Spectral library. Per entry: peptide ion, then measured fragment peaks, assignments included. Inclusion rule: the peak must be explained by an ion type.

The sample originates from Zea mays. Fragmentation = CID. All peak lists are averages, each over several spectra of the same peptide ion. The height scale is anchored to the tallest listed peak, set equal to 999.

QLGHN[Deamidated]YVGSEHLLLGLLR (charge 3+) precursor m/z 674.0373
364.2255 <98> <internal HLL>
458.3027 <154> <y4>
467.8042 <106> <y8^2>
535.2353 <171> <b10-NH3^2>
571.3818 <357> <y5>
603.7613 <239> <b11-NH3^2>
612.2654 <208> <b11^2>
653.8954 <125> <y12^2>
668.0223 <733> <precursor-H2O^3>
668.3580 <999> <precursor-NH3^3>
668.8073 <116> <b12^2>
684.4566 <425> <y6>
735.4126 <400> <y13^2>
792.9291 <120> <y14^2>
797.5505 <430> <y7>
880.9635 <103> <y16-H2O^2>
889.9664 <258> <y16^2>
957.4429 <93> <b9>
1068.4608 <93> <b10-H2O>
1069.4417 <152> <b10-NH3>
Probability: 99%